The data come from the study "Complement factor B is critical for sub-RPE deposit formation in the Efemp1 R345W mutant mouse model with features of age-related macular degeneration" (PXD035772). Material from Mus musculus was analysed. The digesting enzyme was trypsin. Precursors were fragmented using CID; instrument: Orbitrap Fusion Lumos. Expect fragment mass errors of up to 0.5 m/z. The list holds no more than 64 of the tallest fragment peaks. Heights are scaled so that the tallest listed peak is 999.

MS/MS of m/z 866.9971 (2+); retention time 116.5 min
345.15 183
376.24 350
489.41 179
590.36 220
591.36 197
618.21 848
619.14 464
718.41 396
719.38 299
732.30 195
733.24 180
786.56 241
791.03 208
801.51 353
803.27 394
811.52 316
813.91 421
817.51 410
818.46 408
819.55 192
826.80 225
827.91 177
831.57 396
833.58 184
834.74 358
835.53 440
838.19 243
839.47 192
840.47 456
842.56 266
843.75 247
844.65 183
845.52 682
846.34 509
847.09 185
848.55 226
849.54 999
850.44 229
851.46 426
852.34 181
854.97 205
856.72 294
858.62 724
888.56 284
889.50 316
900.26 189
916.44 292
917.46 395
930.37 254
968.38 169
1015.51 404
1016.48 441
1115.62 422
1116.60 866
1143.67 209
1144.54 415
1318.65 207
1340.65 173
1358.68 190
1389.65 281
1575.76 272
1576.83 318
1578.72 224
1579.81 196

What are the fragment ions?
376.24 -> y1; 489.41 -> y2; 590.36 -> y3; 718.41 -> y4; 817.51 -> y5; 888.56 -> y6; 1115.62 -> y8; 345.15 -> b1; 618.21 -> b4; 732.30 -> b5; 845.52 -> b6; 916.44 -> b7; 1015.51 -> b8; 1143.67 -> b9; 1340.65 -> b11-NH3

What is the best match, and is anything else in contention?
(tmt)-DASDNLAVQTLK(tmt)
Conf.: 99%

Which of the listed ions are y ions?
y1, y2, y3, y4, y5, y6 and y8.

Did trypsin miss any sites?
None were missed.

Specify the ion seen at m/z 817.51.
m/z 817.51 is identified as y5, representing the last 5 residues (VQTLK), charge 1+.

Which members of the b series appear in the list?
b1, b4, b5, b6, b7, b8 and b9.